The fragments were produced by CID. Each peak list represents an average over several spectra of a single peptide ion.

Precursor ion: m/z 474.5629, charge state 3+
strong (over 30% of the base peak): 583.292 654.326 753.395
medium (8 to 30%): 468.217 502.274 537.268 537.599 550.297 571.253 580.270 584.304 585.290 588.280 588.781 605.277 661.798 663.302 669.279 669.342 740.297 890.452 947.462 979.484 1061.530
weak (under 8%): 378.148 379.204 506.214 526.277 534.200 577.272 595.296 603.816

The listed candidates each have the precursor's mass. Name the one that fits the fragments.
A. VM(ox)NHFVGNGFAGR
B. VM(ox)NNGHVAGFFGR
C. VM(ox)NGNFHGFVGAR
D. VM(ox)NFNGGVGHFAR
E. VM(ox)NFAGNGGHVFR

B

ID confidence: 99%
Identified fragments:
379.204: y3
526.277: y4
583.292: y5
654.326: y6
753.395: y7
890.452: y8
947.462: y9
1061.530: y10
588.280: y11²⁺
661.798: y12²⁺
669.279: b6
468.217: b5-CH4SO
605.277: b6-CH4SO
584.304: y5 isotope
588.781: y11²⁺ isotope